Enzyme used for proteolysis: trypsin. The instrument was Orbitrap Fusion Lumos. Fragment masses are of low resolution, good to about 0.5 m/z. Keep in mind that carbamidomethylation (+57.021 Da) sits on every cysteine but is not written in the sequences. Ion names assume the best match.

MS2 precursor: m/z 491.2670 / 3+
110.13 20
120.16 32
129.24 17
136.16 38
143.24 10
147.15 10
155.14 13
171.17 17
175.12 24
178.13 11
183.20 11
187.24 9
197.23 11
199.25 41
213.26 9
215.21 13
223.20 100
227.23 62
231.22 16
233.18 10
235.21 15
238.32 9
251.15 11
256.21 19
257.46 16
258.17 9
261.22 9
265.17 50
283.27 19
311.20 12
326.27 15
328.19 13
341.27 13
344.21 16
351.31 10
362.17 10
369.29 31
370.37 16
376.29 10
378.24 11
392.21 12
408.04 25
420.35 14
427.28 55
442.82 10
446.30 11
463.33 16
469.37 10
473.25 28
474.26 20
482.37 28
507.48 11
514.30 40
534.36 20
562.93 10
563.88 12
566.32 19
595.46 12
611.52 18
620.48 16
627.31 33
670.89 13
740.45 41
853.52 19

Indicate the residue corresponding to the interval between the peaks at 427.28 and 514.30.
A residue mass of 87.03, that of serine (S), matches the observed gap of 87.02.

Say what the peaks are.
175.12	y1 +R
427.28	y3 +HD
514.30	y4 +S
627.31	y5 +I
740.45	y6 +L
853.52	y7 +I
534.36	y9++ +TL
562.93	y10++ +G
611.52	y11++ +P
251.15	b2 +SY
223.20	a2
110.13	imm H
136.16	imm Y

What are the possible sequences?
- SYPGTLILISHDR (0.99)